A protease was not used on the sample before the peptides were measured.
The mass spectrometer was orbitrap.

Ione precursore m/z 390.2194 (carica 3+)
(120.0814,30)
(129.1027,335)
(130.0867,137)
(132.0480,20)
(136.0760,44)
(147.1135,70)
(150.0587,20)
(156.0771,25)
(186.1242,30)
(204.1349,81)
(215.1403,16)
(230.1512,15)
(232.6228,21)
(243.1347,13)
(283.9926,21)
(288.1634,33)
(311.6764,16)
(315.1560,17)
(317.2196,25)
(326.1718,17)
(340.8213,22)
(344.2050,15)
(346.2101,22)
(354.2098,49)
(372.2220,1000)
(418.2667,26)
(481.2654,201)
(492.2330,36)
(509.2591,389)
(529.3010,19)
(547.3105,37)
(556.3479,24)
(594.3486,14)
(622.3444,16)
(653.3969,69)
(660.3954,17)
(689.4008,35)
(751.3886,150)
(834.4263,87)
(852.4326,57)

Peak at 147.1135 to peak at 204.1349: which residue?
The spacing of 57.0214 matches glycine (G), whose residue mass is 57.0215.

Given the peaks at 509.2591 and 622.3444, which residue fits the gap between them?
The separation is 113.0853, consistent with leucine or isoleucine (L/I) at residue mass 113.0841.

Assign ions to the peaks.
129.1027 y1-H2O+ | 130.0867 y1-NH3+ | 147.1135 y1+ | 186.1242 y2-H2O+ | 204.1349 y2+ | 311.6764 b5++ | 317.2196 y3+ | 344.2050 a3+ | 418.2667 y4+ | 481.2654 a4+ | 492.2330 b4-NH3+ | 509.2591 b4+ | 529.3010 y5-H2O+ | 547.3105 y5+ | 594.3486 a5+ | 622.3444 b5+ | 660.3954 y6+ | 751.3886 b6+ | 834.4263 b7-H2O+ | 852.4326 b7+

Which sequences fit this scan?
1. RTNHIETLGK (firm, 99%)

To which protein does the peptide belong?
General transcription factor 3C polypeptide 1 (GTF3C1, Q12789), residues 269 to 278.

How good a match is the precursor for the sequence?
Compared with the calculated m/z (390.2193), the error amounts to +0.3 ppm.